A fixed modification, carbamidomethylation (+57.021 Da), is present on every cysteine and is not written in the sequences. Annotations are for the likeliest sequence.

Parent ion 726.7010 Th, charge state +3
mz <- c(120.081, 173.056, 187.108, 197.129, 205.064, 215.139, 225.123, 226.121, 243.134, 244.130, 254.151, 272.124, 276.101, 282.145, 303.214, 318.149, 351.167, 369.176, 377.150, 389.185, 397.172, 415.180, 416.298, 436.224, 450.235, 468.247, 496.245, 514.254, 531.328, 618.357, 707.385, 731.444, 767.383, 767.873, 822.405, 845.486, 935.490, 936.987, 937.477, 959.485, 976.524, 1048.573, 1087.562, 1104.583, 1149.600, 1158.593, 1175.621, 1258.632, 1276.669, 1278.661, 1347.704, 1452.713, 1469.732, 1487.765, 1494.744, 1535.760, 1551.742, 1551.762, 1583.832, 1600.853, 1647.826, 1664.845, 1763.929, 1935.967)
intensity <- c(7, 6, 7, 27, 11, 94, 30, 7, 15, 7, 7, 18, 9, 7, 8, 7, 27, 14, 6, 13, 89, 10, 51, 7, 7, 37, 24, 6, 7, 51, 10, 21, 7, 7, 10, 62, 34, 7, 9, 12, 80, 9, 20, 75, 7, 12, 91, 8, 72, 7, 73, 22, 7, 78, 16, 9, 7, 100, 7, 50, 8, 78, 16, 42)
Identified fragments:
303.214 y2+ +RK
416.298 y3+ +L
531.328 y4+ +D
618.357 y5+ +S
731.444 y6+ +I
845.486 y7+ +N
976.524 y8+ +M
1104.583 y9+ +Q
1175.621 y10+ +A
1276.669 y11+ +T
1347.704 y12+ +A
1494.744 y13+ +M(ox)
1551.762 y14+ +G
1664.845 y15+ +L
1763.929 y16+ +V
1935.967 y18+ +GD
243.134 b2+ +EL
415.180 b4+ +GD
514.254 b5+ +V
1087.562 y9-NH3+
1158.593 y10-NH3+
1487.765 y14-CH4SO+
767.383 y14-H2O++
767.873 y14-NH3++
1600.853 y15-CH4SO+
1647.826 y15-NH3+
225.123 b2-H2O+
282.145 b3-H2O+
397.172 b4-H2O+
496.245 b5-H2O+
215.139 a2+
173.056 GD internal
205.064 GM(ox) internal
226.121 ATA-H2O internal
244.130 ATA internal
272.124 GDV internal
276.101 GM(ox)A internal
318.149 LGM(ox) internal
377.150 GM(ox)AT internal
389.185 LGM(ox)A internal
First choice: ELGDVLGM(ox)ATAQMNISDLRK
P(correct): 99%
Other candidates: -
PTMs: oxidation on M8 | Monoisotopic mass: 2177.0820 Da | Cleavages seen: 16 of 19 | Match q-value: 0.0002 | From protein: G-protein-signaling modulator 2 (LOC113504072, A0A7E5WP89) | Species: Trichoplusia ni

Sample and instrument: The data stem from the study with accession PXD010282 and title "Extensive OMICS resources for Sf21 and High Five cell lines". Species listed for the study: Spodoptera frugiperda and Trichoplusia ni. Conditions of this sample: strain: High Five; material: cells; extract: tryptic peptides, high pH reversed-phase prefractionated; method: MaxQuant Andromeda peak list, HCD FTMS. Digestion of the proteins employed trypsin. Fragment m/z values are singly charged equivalents where a charge could be assigned, and as recorded otherwise.